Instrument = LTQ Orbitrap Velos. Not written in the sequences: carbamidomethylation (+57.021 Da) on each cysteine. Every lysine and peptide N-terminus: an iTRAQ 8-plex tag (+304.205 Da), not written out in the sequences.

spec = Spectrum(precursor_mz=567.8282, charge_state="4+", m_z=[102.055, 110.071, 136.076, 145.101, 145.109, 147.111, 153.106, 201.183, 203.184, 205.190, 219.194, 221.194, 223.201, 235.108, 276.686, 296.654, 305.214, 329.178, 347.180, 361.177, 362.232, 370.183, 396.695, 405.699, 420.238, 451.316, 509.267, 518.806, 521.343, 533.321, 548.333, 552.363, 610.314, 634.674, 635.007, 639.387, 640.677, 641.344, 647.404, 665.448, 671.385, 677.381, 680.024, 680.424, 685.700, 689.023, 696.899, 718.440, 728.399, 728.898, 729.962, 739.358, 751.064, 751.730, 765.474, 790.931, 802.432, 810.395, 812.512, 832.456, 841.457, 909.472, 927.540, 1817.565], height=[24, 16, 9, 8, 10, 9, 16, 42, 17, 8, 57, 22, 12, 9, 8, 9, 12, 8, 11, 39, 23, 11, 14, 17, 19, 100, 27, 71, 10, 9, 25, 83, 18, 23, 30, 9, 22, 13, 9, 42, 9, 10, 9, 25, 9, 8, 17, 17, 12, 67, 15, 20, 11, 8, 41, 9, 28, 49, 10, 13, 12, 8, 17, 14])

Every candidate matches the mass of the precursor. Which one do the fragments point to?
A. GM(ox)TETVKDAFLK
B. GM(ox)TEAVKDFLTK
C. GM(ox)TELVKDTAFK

B; GM(ox)TEAVKDFLTK.

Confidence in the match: very strong, 99%
Annotated peaks:
Imm-E: 102.055
y2^2: 276.686
tag ion: 305.214
b1: 362.232
y1: 451.316
b2: 509.267
internal KD: 548.333
y2: 552.363
b3: 610.314
internal VKD: 647.404
y3: 665.448
b7^2: 671.385
y6^2: 680.424
internal AVKD: 718.440
b8^2: 728.898
y7^2: 729.962
b4: 739.358
y8^2: 765.474
b9^2: 802.432
b5: 810.395
y4: 812.512
b6: 909.472
y5: 927.540